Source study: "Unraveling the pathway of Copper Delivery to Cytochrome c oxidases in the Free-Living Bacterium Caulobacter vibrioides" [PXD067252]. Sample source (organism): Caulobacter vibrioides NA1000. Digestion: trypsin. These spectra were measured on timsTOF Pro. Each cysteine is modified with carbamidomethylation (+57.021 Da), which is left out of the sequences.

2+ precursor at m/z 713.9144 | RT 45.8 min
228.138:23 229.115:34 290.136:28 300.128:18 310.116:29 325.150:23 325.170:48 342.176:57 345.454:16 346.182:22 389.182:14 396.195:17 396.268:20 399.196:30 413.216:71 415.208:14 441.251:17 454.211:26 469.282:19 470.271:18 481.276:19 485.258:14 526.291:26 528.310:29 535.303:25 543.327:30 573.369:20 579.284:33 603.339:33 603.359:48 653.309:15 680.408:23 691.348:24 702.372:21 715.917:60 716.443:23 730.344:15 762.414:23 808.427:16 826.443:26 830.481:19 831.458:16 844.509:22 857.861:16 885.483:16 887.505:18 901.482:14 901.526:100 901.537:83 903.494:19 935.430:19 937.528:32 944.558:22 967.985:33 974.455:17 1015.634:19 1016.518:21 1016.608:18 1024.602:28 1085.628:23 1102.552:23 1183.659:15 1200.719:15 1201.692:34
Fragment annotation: 228.138: b2 | 300.128: NNA internal | 325.150: b3-NH3 | 342.176: b3 | 396.195: b4-NH3 | 413.216: b4 | 526.291: b5 | 543.327: y10 2+ | 603.359: y5 | 716.443: y6 | 844.509: y7 | 901.526: y8 | 937.528: b9
Putative IDs:
* INNALGQILLAMR - 99%
PTMs: none
Elemental formula: C62H111N19O17S
Calculated mass: 1425.8126 Da
Mass error: +1.2 ppm
Share of listed intensity explained: 29%
Cleavages seen: 8 of 12
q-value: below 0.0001
Source protein: Tryptophan synthase beta chain (trpB, P12290)
Precursor neutral mass: 1425.814 Da
Order not shown by the fragments: I1-N2, L10-R13